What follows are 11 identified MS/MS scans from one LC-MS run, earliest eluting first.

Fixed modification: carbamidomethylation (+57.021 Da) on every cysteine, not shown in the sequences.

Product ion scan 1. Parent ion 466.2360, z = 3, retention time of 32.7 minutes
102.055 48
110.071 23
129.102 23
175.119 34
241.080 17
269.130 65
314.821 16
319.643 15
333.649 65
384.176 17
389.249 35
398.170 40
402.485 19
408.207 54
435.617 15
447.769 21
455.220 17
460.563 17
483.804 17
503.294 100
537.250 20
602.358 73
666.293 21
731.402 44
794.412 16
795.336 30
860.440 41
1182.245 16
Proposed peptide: RNHEEEVNTLR - 0.99
Fragment assignments: E immonium at 102.055; H immonium at 110.071; y1 at 175.119; b4^2+ at 269.130; b5^2+ at 333.649; y3 at 389.249; b6^2+ at 398.170; b3 at 408.207; parent-NH3^3+ at 460.563; y4 at 503.294; b4 at 537.250; y5 at 602.358; b5 at 666.293; y6 at 731.402; b6 at 795.336; y7 at 860.440

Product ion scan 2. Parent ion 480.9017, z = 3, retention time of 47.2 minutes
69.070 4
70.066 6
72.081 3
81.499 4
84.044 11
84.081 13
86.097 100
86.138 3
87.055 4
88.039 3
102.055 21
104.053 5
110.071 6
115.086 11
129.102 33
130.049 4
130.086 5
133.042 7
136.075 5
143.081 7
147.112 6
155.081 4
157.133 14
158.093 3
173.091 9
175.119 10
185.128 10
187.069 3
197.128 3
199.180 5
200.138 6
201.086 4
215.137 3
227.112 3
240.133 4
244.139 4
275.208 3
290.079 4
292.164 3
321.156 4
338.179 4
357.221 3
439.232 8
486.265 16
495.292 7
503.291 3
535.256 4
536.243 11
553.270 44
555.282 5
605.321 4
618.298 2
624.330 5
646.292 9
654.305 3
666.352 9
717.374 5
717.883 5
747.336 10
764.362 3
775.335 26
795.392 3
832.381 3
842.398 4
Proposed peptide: SRLECEINTYR - 0.99
Fragment assignments: E-H2O immonium at 84.044; L/I immonium at 86.097; N immonium at 87.055; E immonium at 102.055; C(cam) immonium at 133.042; Y immonium at 136.075; y1-NH3 at 158.093; y1 at 175.119; b2-NH3 at 227.112; b2 at 244.139; int(EC) at 290.079; y2-NH3 at 321.156; y2 at 338.179; b3 at 357.221; y3 at 439.232; b4 at 486.265; y4-H2O at 535.256; y4-NH3 at 536.243; y4 at 553.270; a5 at 618.298; b5 at 646.292; y5 at 666.352; a6 at 747.336; b6 at 775.335; y6 at 795.392

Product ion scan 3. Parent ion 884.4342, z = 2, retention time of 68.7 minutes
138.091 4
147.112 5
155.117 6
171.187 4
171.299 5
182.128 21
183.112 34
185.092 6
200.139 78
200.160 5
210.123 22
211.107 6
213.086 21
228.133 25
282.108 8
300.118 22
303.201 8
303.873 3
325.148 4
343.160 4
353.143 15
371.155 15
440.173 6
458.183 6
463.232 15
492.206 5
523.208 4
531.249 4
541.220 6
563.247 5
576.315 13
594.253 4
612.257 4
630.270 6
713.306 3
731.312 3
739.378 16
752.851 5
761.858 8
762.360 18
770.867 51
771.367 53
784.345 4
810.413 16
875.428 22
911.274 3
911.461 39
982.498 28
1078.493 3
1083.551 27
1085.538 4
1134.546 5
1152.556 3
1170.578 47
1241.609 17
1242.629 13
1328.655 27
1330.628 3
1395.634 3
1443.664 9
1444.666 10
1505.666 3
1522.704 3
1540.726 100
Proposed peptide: QVPDSASTATAYLCGVK - 0.98
Fragment assignments: y1 at 147.112; int(PD-CO) at 185.092; a2 at 200.139; b2-H2O at 210.123; b2-NH3 at 211.107; int(PD) at 213.086; b2 at 228.133; int(PDS-H2O) at 282.108; int(PDS) at 300.118; y3 at 303.201; int(PDSA) at 371.155; int(PDSAS) at 458.183; y4 at 463.232; y5 at 576.315; y6 at 739.378; y15-H2O^2+ at 761.858; y15-NH3^2+ at 762.360; y15^2+ at 770.867; y15^2+ isotope at 771.367; y7 at 810.413; parent-H2O^2+ at 875.428; y8 at 911.461; y9 at 982.498; y10 at 1083.551; y11 at 1170.578; y12 at 1241.609; y13 at 1328.655; y14 at 1443.664; y14 isotope at 1444.666; y15 at 1540.726

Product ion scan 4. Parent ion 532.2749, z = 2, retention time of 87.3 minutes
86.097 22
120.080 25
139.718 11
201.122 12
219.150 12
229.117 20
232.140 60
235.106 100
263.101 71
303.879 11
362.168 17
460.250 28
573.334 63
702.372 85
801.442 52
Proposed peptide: DFVEILDGR - 0.99
Fragment assignments: L/I immonium at 86.097; F immonium at 120.080; int(VE-CO) at 201.122; int(VE) at 229.117; y2 at 232.140; a2 at 235.106; b2 at 263.101; b3 at 362.168; y4 at 460.250; y5 at 573.334; y6 at 702.372; y7 at 801.442

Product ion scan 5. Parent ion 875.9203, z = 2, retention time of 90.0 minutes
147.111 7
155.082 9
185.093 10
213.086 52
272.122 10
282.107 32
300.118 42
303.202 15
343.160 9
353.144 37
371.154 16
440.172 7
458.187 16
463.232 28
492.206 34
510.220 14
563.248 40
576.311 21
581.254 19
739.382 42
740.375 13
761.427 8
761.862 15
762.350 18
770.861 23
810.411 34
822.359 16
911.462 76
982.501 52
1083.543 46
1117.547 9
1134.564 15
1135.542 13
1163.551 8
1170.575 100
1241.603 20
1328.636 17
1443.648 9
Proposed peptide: [-17.0265]-QVPDSASTATAYLCGVK - 0.99
Fragment assignments: y1 at 147.111; int(PD-CO) at 185.093; int(PD) at 213.086; int(PDS-H2O) at 282.107; int(PDS) at 300.118; y3 at 303.202; int(PDSA) at 371.154; int(PDSAS) at 458.187; y4 at 463.232; b5-H2O at 492.206; b5 at 510.220; b6-H2O at 563.248; y5 at 576.311; b6 at 581.254; y6 at 739.382; y15-H2O^2+ at 761.862; y15-NH3^2+ at 762.350; y15^2+ at 770.861; y7 at 810.411; b9-H2O at 822.359; y8 at 911.462; y9 at 982.501; y10 at 1083.543; y11 at 1170.575; y12 at 1241.603; y13 at 1328.636; y14 at 1443.648

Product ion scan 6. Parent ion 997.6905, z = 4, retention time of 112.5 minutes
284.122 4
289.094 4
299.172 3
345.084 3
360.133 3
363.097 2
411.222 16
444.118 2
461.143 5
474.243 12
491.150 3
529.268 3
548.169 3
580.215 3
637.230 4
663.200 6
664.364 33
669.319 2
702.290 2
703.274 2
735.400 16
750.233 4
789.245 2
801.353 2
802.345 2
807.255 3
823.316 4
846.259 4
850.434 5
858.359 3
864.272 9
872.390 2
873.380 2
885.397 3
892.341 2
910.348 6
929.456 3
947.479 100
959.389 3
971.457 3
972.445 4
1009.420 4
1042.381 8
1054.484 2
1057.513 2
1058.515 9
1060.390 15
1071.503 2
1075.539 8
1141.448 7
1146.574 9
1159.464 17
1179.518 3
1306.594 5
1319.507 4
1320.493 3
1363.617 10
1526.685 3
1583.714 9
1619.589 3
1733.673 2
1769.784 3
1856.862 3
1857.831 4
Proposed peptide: DSCQGDSGGPVVCNGELQGIVSWGYGCALADNPGVYTK - 0.90
Fragment assignments: int(GCA) at 289.094; int(LQG) at 299.172; b3-H2O at 345.084; b3 at 363.097; y3 at 411.222; int(CQGD) at 461.143; b4 at 491.150; b5 at 548.169; b6 at 663.200; y6 at 664.364; b7 at 750.233; b8-H2O at 789.245; b8 at 807.255; b9-H2O at 846.259; b9 at 864.272; b11-H2O at 1042.381; b11 at 1060.390; b12-H2O at 1141.448; b12 at 1159.464; b13 at 1319.507; b16 at 1619.589

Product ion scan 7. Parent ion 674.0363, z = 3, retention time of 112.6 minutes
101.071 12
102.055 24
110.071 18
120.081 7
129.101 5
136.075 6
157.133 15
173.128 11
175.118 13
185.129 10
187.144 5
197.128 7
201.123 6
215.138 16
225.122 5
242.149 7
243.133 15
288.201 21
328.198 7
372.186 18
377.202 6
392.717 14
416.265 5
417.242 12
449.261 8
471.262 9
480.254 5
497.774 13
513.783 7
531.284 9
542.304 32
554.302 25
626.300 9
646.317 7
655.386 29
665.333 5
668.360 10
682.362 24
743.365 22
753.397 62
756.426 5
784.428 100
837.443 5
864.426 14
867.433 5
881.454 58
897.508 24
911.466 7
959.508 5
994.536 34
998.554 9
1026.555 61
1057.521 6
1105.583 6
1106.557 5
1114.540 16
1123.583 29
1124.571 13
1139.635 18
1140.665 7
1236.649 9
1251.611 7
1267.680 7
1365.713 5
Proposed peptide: RTVNALEIELQAQHELR - 0.99
Fragment assignments: Q immonium at 101.071; E immonium at 102.055; H immonium at 110.071; int(AL-CO) at 157.133; int(TV-CO) at 173.128; y1 at 175.118; int(AL) at 185.129; int(TV) at 201.123; int(LE-CO) at 215.138; int(LE-H2O) at 225.122; int(LQ) at 242.149; int(LE) at 243.133; y2 at 288.201; b6^2+ at 328.198; y6^2+ at 377.202; b7^2+ at 392.717; y3 at 417.242; b8^2+ at 449.261; b4 at 471.262; y8^2+ at 497.774; b9^2+ at 513.783; b5 at 542.304; y4 at 554.302; b6 at 655.386; y5-NH3 at 665.333; parent-NH3^3+ at 668.360; y5 at 682.362; y6 at 753.397; b7 at 784.428; y7-NH3 at 864.426; y7 at 881.454; b8 at 897.508; y8 at 994.536; a9 at 998.554; b9 at 1026.555; y9-H2O at 1105.583; y9-NH3 at 1106.557; y9 at 1123.583; b10 at 1139.635; y10 at 1236.649; b11 at 1267.680; y11 at 1365.713

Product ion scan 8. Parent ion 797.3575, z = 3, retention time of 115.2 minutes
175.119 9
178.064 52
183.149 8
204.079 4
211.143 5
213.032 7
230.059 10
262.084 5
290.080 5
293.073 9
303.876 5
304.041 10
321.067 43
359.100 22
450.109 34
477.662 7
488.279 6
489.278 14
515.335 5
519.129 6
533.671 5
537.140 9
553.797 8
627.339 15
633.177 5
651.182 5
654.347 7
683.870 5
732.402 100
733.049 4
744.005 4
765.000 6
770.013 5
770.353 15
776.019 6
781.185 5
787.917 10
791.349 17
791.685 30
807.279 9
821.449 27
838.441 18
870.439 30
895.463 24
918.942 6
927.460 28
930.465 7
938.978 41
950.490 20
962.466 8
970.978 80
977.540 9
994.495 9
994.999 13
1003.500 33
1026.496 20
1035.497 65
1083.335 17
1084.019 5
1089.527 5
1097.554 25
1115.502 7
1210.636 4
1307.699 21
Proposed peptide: CCESNM[+15.9949]EPLFEGYIEALRR - 0.99
Fragment assignments: y1 at 175.119; int(PL-CO) at 183.149; int(PL) at 211.143; int(NM[+15.9949]) at 262.084; int(CE) at 290.080; a2 at 293.073; b2 at 321.067; b3 at 450.109; y8^2+ at 489.278; y4 at 515.335; b4-H2O at 519.129; b4 at 537.140; y9^2+ at 553.797; y10^2+ at 627.339; b5-H2O at 633.177; b5 at 651.182; y11^2+ at 683.870; y12^2+ at 732.402; y18^3+ at 744.005; parent-CH4SO^3+ at 776.019; b6-NH3 at 781.185; y13-H2O^2+ at 787.917; parent-H2O^3+ at 791.349; parent-NH3^3+ at 791.685; y14-CH4SO^2+ at 838.441; y14^2+ at 870.439; y15-CH4SO^2+ at 895.463; y15-NH3^2+ at 918.942; y15^2+ at 927.460; y16-CH4SO^2+ at 938.978; y16-NH3^2+ at 962.466; y16^2+ at 970.978; y8 at 977.540; y17-CH4SO^2+ at 1003.500; y17-H2O^2+ at 1026.496; y17^2+ at 1035.497; y18^2+ at 1115.502

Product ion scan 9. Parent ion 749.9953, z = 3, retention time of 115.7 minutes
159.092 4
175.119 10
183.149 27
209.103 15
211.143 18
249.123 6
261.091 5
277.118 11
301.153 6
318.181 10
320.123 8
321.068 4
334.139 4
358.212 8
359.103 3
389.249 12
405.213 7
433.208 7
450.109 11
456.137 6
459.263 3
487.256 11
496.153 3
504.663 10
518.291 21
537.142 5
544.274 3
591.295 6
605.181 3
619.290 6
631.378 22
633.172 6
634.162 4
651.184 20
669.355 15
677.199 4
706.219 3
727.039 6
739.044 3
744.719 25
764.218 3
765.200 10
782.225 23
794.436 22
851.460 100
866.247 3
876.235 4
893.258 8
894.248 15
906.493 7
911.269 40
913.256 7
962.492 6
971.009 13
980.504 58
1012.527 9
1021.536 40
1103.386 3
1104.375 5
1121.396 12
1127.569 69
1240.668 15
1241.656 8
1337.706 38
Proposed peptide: CCESNMEPLFEGYIETLR - 0.99
Fragment assignments: y1 at 175.119; int(PL-CO) at 183.149; int(PL) at 211.143; int(FE-CO) at 249.123; int(ME) at 261.091; int(FE) at 277.118; b2 at 321.068; int(FEG) at 334.139; int(PLF) at 358.212; y3 at 389.249; b3 at 450.109; int(EPLF) at 487.256; y4 at 518.291; b4 at 537.142; int(PLFEG) at 544.274; y5 at 631.378; b5-H2O at 633.172; b5-NH3 at 634.162; b5 at 651.184; y11^2+ at 669.355; b6-H2O at 764.218; b6-NH3 at 765.200; b6 at 782.225; y6 at 794.436; y7 at 851.460; b7-H2O at 893.258; b7-NH3 at 894.248; b7 at 911.269; y8-H2O at 962.492; y8 at 980.504; b9-H2O at 1103.386; b9-NH3 at 1104.375; b9 at 1121.396; y9 at 1127.569; y11 at 1337.706

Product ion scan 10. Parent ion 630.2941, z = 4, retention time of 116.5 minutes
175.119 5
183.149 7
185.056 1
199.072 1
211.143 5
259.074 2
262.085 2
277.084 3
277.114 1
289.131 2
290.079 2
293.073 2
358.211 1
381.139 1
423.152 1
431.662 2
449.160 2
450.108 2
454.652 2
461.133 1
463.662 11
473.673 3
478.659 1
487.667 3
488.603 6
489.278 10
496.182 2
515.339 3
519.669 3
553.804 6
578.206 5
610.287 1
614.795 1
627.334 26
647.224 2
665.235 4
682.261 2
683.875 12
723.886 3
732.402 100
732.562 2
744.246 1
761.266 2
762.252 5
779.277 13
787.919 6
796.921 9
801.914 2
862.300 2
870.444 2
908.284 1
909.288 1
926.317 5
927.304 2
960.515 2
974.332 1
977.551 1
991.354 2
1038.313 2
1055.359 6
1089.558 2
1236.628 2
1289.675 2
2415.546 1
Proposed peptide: KCCESNM[+15.9949]EPLFEGYIEALRR - 0.99
Fragment assignments: y1 at 175.119; int(PL-CO) at 183.149; int(PL) at 211.143; int(M[+15.9949]E-H2O) at 259.074; int(NM[+15.9949]) at 262.085; int(M[+15.9949]E) at 277.084; b2 at 289.131; int(CE) at 290.079; int(PLF) at 358.211; b6-H2O^2+ at 381.139; b3 at 449.160; int(CCE) at 450.108; b7-H2O^2+ at 454.652; b7^2+ at 463.662; y12^3+ at 488.603; y8^2+ at 489.278; y4 at 515.339; b8-NH3^2+ at 519.669; y9^2+ at 553.804; b4 at 578.206; y10^2+ at 627.334; b5-H2O at 647.224; b5 at 665.235; y11^2+ at 683.875; y12-NH3^2+ at 723.886; y12^2+ at 732.402; b6-H2O at 761.266; b6-NH3 at 762.252; b6 at 779.277; y13-H2O^2+ at 787.919; y13^2+ at 796.921; y14^2+ at 870.444; b7-NH3 at 909.288; b7 at 926.317; y8-NH3 at 960.515; y8 at 977.551; b8-CH4SO at 991.354; b8 at 1055.359; y9-NH3 at 1089.558; y10-NH3 at 1236.628

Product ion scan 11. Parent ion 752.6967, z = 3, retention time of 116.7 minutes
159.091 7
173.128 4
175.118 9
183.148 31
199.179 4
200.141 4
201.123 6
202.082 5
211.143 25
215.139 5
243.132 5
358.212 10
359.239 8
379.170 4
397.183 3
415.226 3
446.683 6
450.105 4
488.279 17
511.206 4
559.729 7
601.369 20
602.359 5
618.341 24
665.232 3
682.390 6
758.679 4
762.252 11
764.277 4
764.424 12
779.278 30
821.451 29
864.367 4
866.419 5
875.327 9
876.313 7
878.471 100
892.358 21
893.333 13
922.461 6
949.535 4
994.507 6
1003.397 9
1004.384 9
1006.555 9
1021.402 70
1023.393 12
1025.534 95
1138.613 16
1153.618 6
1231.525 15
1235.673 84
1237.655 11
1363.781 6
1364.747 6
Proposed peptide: KCCESNLEPLFGGYIEALR - 0.99
Fragment assignments: y1 at 175.118; int(PL-CO) at 183.148; int(SN) at 202.082; int(PL) at 211.143; int(LE-CO) at 215.139; int(LE) at 243.132; int(PLF) at 358.212; y3 at 359.239; b7^2+ at 446.683; int(CCE) at 450.105; y4 at 488.279; b8^2+ at 511.206; b9^2+ at 559.729; y5 at 601.369; y11^2+ at 618.341; b5 at 665.232; b6-NH3 at 762.252; y6 at 764.424; b6 at 779.278; y7 at 821.451; a7 at 864.367; b7-NH3 at 875.327; y8 at 878.471; b7 at 892.358; b8-H2O at 1003.397; b8-NH3 at 1004.384; b8 at 1021.402; y9 at 1025.534; y10 at 1138.613; b10 at 1231.525; y11 at 1235.673

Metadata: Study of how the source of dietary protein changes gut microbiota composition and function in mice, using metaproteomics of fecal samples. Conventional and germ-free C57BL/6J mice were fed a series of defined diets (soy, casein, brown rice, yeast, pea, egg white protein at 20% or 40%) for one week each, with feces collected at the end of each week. Peptides were generated by digestion with trypsin. MS instrument: Q Exactive HF | fragmentation: HCD.